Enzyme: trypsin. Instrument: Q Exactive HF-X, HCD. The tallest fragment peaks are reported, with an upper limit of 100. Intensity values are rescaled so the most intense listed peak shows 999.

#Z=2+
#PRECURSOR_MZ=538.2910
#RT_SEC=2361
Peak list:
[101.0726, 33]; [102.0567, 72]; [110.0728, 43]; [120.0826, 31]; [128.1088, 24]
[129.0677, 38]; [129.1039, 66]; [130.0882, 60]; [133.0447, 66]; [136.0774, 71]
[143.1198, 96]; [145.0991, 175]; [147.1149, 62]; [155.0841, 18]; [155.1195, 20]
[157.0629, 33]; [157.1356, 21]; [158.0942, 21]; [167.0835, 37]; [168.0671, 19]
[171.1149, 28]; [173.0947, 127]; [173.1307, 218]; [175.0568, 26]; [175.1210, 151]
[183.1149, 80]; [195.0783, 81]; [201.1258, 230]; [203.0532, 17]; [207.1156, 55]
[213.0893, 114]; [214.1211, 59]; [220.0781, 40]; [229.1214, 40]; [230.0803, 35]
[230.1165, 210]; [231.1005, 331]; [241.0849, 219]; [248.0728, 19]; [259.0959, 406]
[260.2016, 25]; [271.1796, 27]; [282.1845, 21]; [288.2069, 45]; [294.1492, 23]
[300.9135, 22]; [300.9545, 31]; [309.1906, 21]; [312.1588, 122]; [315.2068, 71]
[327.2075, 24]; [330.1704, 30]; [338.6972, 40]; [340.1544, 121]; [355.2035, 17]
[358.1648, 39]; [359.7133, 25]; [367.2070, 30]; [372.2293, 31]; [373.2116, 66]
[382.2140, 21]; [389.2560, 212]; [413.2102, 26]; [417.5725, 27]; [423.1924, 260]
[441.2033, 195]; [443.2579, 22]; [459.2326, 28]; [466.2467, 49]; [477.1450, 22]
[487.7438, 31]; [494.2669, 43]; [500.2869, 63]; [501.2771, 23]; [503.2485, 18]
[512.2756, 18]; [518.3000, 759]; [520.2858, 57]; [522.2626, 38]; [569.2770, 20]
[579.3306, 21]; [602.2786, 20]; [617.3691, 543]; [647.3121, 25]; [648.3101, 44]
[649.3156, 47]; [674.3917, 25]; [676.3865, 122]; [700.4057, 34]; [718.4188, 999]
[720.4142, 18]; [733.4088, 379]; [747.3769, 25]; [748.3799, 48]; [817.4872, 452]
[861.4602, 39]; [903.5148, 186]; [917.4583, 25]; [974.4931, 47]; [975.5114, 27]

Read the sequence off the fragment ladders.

Converting the precursor at m/z 538.2910 (2+) to neutral mass gives 1074.567 Da.

y ions: C-terminus first, starting mass water plus a proton (19.018):
y1 175.1210: +156.1032 = R
y2 288.2069: +113.0859 = L/I
y3 389.2560: +101.0491 = T
y4 518.3000: +129.0440 = E
y5 617.3691: +99.0691 = V
y6 718.4188: +101.0497 = T
y7 817.4872: +99.0684 = V
The gap from the last y ion to the whole peptide (MH+) is 258.09, which corresponds to perhaps E + E

b series, read from the N-terminus, starting from a proton (1.007):
b2 259.0959: +258.0886 = perhaps E + E
b3 358.1648: +99.0689 = V

So far the sequence reads [258.0886]VTVETLR, with masses in place of the unread parts. L is written for L/I.

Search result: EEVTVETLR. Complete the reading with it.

Gap 258.0886 -> EE (258.085)
Peptide mass: 1074.556 Da (calculated).

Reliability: near certain
Ion assignments: y1 175.1210, y2 288.2069, y3 389.2560, y4 518.3000, y5 617.3691, y5^2 309.1906, y6 718.4188, y6^2 359.7133, y7 817.4872, b2 259.0959, b3 358.1648, y1-NH3 158.0942, y2-NH3 271.1796, y3-NH3 372.2293, y4-H2O 500.2869, y4-NH3 501.2771, y6-H2O 700.4057, b2-H2O 241.0849, b3-H2O 340.1544, b4-H2O 441.2033, a1 102.0567, a2 231.1005, a3 330.1704, int VT-CO 173.1307, int VT-H2O 183.1149, int VT 201.1258, int EV 229.1214, int VETL 443.2579
Probably co-isolated: TAGIGPIYQR [z=2] - b2 173.0947, b3 230.1165, y3 466.2467, y4 579.3306, y5 676.3865, y6 733.4088, y8 903.5148